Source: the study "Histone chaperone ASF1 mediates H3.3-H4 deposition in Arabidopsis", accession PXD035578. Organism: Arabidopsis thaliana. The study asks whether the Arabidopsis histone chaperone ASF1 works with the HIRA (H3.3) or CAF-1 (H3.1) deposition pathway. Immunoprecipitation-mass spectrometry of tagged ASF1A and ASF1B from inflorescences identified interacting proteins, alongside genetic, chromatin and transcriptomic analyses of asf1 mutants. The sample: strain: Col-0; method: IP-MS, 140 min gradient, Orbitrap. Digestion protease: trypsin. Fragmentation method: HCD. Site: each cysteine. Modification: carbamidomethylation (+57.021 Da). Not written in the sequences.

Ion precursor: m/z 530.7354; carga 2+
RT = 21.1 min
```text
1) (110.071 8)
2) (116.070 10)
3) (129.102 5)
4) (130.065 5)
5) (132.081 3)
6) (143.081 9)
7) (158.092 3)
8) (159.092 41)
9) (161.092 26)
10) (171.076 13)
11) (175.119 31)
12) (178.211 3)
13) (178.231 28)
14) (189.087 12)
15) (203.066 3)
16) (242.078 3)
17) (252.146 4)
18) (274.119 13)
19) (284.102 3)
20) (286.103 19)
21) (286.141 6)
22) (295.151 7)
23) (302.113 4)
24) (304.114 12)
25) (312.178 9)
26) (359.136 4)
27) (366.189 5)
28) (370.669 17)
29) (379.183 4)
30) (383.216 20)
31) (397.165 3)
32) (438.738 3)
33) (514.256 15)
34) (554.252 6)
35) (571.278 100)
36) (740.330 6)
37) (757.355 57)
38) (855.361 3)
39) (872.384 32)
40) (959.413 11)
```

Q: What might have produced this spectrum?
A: TSDWGMAHR
Estimated probability: 0.99

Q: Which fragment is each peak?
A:
  110.071 imm. H
  158.092 y1-NH3
  159.092 imm. W
  161.092 a2
  171.076 b2-H2O
  175.119 y1
  189.087 b2
  203.066 int(SD)
  274.119 int(DW-CO)
  286.103 b3-H2O
  286.141 y5++
  295.151 y2-NH3
  302.113 int(DW)
  304.114 b3
  312.178 y2
  359.136 int(DWG)
  366.189 y3-NH3
  370.669 y6-NH3++
  379.183 y6++
  383.216 y3
  397.165 int(GMAH)
  514.256 y4
  554.252 y5-NH3
  571.278 y5
  740.330 y6-NH3
  757.355 y6
  855.361 y7-NH3
  872.384 y7
  959.413 y8